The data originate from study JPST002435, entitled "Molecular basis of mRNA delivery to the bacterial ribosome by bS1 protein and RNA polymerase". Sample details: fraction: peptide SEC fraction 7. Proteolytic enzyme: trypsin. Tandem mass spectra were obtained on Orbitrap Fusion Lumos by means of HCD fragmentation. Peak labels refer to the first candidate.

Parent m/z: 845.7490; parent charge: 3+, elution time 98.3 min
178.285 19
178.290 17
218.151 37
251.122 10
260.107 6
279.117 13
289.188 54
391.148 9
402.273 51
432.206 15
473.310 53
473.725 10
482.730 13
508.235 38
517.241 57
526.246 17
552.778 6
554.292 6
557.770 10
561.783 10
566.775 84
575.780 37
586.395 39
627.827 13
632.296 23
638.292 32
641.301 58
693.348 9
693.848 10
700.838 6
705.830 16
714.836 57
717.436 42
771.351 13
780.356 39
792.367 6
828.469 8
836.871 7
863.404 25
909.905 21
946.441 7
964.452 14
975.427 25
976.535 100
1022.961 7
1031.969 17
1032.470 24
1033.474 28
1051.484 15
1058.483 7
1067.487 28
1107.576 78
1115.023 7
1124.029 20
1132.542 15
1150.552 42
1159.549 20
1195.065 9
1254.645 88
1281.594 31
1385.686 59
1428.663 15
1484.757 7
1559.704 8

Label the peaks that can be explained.
  218.151 y2
  251.122 internal-MF-CO
  260.107 internal-MQ
  279.117 internal-MF
  289.188 y3
  391.148 internal-MMQ
  402.273 y4
  432.206 b9 2+
  473.310 y5
  473.725 b10-H2O 2+
  482.730 b10 2+
  517.241 b11-H2O 2+
  526.246 b11 2+
  554.292 y10 2+
  566.775 b12-H2O 2+
  575.780 b12 2+
  586.395 y6
  627.827 y11 2+
  632.296 b13-H2O 2+
  638.292 b6
  641.301 b13 2+
  693.348 y12 2+
  693.848 y12 2+ iso1
  705.830 b14-H2O 2+
  714.836 b14 2+
  717.436 y7
  771.351 b15-H2O 2+
  780.356 b15 2+
  792.367 b8
  828.469 y8-NH3
  836.871 b16-H2O 2+
  863.404 b9
  909.905 b17 2+
  946.441 b10-H2O
  964.452 b10
  975.427 b18 2+
  976.535 y9
  1022.961 b19-H2O 2+
  1031.969 b19 2+
  1032.470 b19 2+ iso1
  1033.474 b11-H2O
  1051.484 b11
  1058.483 b20-H2O 2+
  1067.487 b20 2+
  1107.576 y10
  1115.023 b21-H2O 2+
  1124.029 b21 2+
  1132.542 b12-H2O
  1150.552 b12
  1159.549 b22 2+
  1195.065 b23 2+
  1254.645 y11
  1281.594 b13
  1385.686 y12
  1428.663 b14
  1484.757 y13
  1559.704 b15

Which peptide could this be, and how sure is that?
SIGHQDPGATSVMFMMQMLALAAK (0.99)

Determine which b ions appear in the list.
b6, b8, b9, b10, b11, b12, b13, b14, b15, b17, b18, b19, b20, b21, b22 and b23.

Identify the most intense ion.
The signal at m/z 976.535 is annotated y9: the last 9 residues (MQMLALAAK), charge 1+.

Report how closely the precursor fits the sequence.
The theoretical m/z is 845.7457, which gives an error of +3.9 ppm.